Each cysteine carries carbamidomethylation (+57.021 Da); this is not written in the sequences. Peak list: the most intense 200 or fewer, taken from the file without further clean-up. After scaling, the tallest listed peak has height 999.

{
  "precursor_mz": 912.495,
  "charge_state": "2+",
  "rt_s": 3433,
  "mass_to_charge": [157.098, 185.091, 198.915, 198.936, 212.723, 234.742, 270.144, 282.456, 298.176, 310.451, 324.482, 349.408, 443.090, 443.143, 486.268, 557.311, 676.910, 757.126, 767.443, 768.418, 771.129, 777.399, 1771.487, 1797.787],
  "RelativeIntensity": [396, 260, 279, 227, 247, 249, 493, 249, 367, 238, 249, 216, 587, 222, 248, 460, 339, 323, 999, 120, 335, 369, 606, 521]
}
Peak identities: a_2 (157.098) | b_2 (185.091) | b_3 (298.176) | y_5 (486.268) | y_6 (557.311) | y_8 (767.443)
Candidates:
- SPLLDTDTTIPLAGPANK - very likely
Backbone bonds with an ion: 5 of 17 | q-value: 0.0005 | Residues the ladder does not order: S1-P2, L4-I10, P11-L12, G14-K18

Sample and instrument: Digest: trypsin. The peptides were measured on Q Exactive.